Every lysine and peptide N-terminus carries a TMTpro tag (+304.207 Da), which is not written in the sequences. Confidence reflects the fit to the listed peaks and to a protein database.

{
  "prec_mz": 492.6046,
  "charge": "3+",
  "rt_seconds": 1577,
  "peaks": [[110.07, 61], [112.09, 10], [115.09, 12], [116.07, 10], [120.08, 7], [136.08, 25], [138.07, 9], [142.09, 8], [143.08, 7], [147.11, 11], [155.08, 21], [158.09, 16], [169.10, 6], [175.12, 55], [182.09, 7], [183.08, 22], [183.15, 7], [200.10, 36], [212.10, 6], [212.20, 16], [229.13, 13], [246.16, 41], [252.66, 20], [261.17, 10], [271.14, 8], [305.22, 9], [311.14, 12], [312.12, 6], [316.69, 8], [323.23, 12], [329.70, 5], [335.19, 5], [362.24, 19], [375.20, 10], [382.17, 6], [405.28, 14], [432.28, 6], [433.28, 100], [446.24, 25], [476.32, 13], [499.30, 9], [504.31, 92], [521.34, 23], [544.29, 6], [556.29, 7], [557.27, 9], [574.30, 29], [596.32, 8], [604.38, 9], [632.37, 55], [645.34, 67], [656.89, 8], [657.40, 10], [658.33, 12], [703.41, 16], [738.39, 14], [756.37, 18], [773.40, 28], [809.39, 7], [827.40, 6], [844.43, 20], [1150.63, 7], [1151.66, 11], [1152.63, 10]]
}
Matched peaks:
- 175.12: y1+ +R
- 246.16: y2+ +A
- 375.20: y3+ +E
- 446.24: y4+ +A
- 574.30: y5+ +Q
- 645.34: y6+ +A
- 773.40: y7+ +Q
- 844.43: y8+ +A
- 362.24: b1+ +G
- 433.28: b2+ +A
- 504.31: b3+ +A
- 632.37: b4+ +Q
- 703.41: b5+ +A
- 158.09: y1-NH3+
- 229.13: y2-NH3+
- 556.29: y5-H2O+
- 557.27: y5-NH3+
- 756.37: y7-NH3+
- 827.40: y8-NH3+
- 405.28: a2+
- 476.32: a3+
- 604.38: a4+
- 115.09: int. AA-CO
- 143.08: int. AA
- 200.10: int. AQ
- 271.14: int. AAQ
- 112.09: Imm-R-NH3
- 305.22: whole tag
Proposed sequence: GAAQAQAQAEAR
Probability correct: 99%
Alternatives: n/a
Modified residues: only the fixed ones; Monoisotopic mass: 1474.7813 Da; Mass error: +7.2 ppm; Share of listed intensity explained: 63%; Bonds covered: 11 of 11; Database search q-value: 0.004; Protein: Neurofilament heavy polypeptide (Nefh, P19246); Precursor neutral mass: 1474.792 Da

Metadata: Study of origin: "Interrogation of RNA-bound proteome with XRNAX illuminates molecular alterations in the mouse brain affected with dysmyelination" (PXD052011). Sample origin: Mus musculus. The sample: material: whole brain. enzyme=trypsin. MS instrument: Q Exactive HF-X | fragmentation: HCD.